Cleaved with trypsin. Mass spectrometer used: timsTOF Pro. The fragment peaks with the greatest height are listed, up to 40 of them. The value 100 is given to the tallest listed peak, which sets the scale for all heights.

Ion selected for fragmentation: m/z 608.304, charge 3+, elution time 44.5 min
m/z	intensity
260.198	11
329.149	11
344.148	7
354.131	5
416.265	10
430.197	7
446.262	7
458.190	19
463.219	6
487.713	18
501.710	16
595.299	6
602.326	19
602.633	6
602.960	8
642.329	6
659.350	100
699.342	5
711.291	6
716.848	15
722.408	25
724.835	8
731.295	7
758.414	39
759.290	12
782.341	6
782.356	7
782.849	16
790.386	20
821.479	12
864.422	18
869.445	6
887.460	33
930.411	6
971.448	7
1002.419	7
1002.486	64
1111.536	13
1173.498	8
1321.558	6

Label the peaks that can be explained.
{"260.198": "y(2)", "446.262": "y(4)", "722.408": "y(6)", "821.479": "y(7)", "595.299": "y(10)^2", "716.848": "y(12)^2", "790.386": "y(13)^2", "1002.419": "b(8)", "501.710": "b(8)^2", "724.835": "b(12)^2", "782.341": "b(13)^2", "602.633": "p-NH3^3", "463.219": "int. LYAD"}

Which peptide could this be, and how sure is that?
DKFNEC[Propionamide]GHVLYADIK
Conf.: confident

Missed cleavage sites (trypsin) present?
1, on the C-terminal side of K2.

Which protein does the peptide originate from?
Heterogeneous nuclear ribonucleoprotein M (HNRNPM, P52272), residues 671 to 685.